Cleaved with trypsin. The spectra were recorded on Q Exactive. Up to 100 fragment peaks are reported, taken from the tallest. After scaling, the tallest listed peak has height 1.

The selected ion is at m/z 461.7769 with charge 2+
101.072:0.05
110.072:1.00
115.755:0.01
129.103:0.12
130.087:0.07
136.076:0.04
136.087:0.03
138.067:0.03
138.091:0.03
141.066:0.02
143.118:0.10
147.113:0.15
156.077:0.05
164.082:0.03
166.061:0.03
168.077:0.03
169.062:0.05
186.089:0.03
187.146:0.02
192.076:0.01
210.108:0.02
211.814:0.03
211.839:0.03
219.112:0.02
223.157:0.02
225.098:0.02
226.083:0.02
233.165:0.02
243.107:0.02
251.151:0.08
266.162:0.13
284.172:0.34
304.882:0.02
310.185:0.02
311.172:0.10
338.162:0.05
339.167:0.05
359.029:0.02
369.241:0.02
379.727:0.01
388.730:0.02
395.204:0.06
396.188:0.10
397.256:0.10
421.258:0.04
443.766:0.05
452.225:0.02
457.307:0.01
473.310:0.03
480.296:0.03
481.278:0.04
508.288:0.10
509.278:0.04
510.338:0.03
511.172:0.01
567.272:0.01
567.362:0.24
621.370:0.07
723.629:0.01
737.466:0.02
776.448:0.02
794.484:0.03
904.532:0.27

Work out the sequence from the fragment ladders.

The precursor is at m/z 461.7769, its charge is 2+, and its neutral mass is 921.539 Da.

With water plus a proton (19.018) as the starting point, the y ladder from the C-terminus reads:
y1 147.113: +128.095 = K
y2 284.172: +137.059 = H
y3 397.256: +113.084 = L/I
y4 510.338: +113.082 = L/I
y5 567.362: +57.024 = G
y7 737.466: +170.104 = maybe A + V, or G + L/I; order not shown
y8 794.484: +57.018 = G
Gap from the last y ion to MH+: 128.06 = Q

The b ladder begins at 1.007 (a proton) and is read from the N-terminus:
b2 186.089: +185.082 = maybe A + N, or G + Q; order not shown
b3 243.107: +57.018 = G
b? 776.448: +533.341 = residues left unassigned
Step from the last b ion to MH+ less water: 128.09 = K

The complement of y 567.362 lies 113.08 from b 243.107: L/I

Peptide match QGGLGIIHK; calc. mass 921.540 Da. These steps cannot tell L from I.

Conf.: 0.99
Annotated peaks:
147.11 y1
284.17 y2
397.26 y3
510.34 y4
567.36 y5
737.47 y7
369.24 y7 2+
794.48 y8
186.09 b2
243.11 b3
776.45 b8
388.73 b8 2+
129.10 y1-H2O
130.09 y1-NH3
266.16 y2-H2O
168.08 b2-H2O
169.06 b2-NH3
225.10 b3-H2O
226.08 b3-NH3
339.17 b4-NH3
395.20 b5-H2O
396.19 b5-NH3
508.29 b6-H2O
509.28 b6-NH3
621.37 b7-H2O
101.07 a1
223.16 internal-IH-CO
251.15 internal-IH
421.26 internal-GIIH
110.07 imm(H)